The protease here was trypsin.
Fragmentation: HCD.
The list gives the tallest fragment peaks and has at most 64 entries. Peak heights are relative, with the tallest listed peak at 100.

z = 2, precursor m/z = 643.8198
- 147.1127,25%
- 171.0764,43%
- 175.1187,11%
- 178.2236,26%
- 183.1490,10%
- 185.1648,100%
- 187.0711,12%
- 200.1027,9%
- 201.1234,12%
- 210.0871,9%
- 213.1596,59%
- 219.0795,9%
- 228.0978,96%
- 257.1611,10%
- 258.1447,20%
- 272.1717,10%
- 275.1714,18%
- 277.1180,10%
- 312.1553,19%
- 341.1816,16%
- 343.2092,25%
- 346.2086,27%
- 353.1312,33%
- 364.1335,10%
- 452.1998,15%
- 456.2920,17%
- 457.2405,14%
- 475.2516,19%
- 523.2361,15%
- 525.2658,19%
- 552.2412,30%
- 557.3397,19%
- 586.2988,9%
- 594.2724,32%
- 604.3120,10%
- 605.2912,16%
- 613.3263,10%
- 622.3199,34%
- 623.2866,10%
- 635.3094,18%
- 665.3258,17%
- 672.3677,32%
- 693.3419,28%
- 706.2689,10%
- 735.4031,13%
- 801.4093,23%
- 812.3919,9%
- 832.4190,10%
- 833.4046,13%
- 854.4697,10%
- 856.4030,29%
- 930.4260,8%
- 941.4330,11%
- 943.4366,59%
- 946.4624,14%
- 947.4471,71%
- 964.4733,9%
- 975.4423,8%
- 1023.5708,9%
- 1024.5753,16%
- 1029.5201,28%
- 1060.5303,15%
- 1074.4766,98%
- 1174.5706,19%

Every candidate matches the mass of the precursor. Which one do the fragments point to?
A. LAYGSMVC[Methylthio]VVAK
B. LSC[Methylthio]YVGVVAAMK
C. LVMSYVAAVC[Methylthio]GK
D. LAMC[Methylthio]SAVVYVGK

LVMSYVAAVC[Methylthio]GK, option C.

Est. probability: 99%
Fragment annotation:
- 147.1127: y1
- 185.1648: a2
- 213.1596: b2
- 353.1312: y3
- 452.1998: y4
- 523.2361: y5
- 594.2724: y6
- 635.3094: p-NH3^2+
- 693.3419: y7
- 856.4030: y8
- 943.4366: y9
- 1074.4766: y10
Another precursor seems to contribute: GEEQDFPVDLEDTIAPR/3 at m/z 644.31, with y1 175.1187, b2 187.0711, y2 272.1717, y3 343.2092, y4 456.2920, y5 557.3397, y6 672.3677, b6 706.2689, y7 801.4093, y9 1029.5201